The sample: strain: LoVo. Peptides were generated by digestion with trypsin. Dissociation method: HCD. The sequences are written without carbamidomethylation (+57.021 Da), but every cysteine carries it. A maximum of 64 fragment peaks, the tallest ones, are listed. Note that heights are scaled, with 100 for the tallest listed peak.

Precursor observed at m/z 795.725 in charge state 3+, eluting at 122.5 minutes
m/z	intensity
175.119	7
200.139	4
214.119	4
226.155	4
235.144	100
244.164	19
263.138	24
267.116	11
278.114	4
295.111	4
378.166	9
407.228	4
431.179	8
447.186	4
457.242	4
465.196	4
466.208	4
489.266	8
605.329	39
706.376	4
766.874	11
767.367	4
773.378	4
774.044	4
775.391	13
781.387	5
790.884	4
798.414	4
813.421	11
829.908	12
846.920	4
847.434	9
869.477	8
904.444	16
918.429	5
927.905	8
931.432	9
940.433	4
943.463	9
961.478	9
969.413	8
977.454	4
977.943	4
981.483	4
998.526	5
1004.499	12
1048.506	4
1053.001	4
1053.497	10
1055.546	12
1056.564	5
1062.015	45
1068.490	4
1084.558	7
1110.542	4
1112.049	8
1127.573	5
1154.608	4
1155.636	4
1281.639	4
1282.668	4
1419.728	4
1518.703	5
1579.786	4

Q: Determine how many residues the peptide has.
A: Residue count: 20.

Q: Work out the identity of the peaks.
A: 226.155 y2-H2O, 235.144 a2, 244.164 y2, 263.138 b2, 378.166 b3, 407.228 y3, 431.179 int. DSID, 447.186 b4-H2O, 465.196 b4, 605.329 y5, 781.387 y13-H2O++, 813.421 y7, 846.920 y14++, 904.444 y15++, 1004.499 y17++, 1053.001 y18-H2O++, 1053.497 y18-NH3++, 1055.546 y9, 1062.015 y18++, 1154.608 y10, 1282.668 y11, 1419.728 y12, 1579.786 y13

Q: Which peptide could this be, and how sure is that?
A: YVDSIDICHQVLEAHPTYPK (99%)

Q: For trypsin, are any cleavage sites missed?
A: Count: 0.

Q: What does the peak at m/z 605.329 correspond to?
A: The signal at m/z 605.329 is annotated y5: the last 5 residues (PTYPK), charge 1+.

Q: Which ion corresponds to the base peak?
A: m/z 235.144 is due to a2, that is, the first 2 residues (YV), charge 1+, minus CO.